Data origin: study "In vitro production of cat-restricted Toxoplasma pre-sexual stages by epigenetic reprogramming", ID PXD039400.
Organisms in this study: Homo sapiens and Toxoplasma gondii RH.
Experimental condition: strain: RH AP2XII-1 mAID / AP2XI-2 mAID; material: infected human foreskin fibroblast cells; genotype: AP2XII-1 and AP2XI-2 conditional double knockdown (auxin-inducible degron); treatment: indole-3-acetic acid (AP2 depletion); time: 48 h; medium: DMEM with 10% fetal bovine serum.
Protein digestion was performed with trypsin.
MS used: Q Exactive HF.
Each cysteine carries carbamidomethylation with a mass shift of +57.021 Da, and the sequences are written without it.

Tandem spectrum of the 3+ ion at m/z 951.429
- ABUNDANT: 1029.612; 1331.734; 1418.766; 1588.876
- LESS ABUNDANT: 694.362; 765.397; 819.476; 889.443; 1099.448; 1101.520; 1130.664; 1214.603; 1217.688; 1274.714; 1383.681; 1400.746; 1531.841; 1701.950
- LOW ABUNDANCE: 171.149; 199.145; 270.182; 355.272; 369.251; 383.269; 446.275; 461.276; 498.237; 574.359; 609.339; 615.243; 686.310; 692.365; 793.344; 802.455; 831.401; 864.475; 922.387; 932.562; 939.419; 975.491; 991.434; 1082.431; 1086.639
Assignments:
- 498.24: y4
- 694.36: y6 +PV
- 765.40: y7 +A
- 864.48: y8 +V
- 1383.68: y12
- 939.42: b7
- 1099.45: b8 +C
- 975.49: y9-NH3
- 793.34: b6-NH3
- 922.39: b7-NH3
- 1082.43: b8-NH3
Proposed peptide: QLMHWNECPSWEDFQVAPVYGMK
Match confidence: probable
Other possibilities: -
PTMs: only the fixed ones; Share of listed intensity explained: 12%; Species: Toxoplasma gondii; Precursor neutral mass: 2851.265 Da; Order not fixed by the main ion series: Q1-E7, P9-W11, E12-Q15, P18-V19, Y20-K23
Probably co-isolated: VVIGLSGGSTPLPIYSALR [z=2] - b2 199.15, b4 369.25, y4 446.28, y5 609.34, y7 819.48, y8 932.56, y9 1029.61, y10 1130.66, y11 1217.69, y12 1274.71, y13 1331.73, y14 1418.77, y16 1588.88, y17 1701.95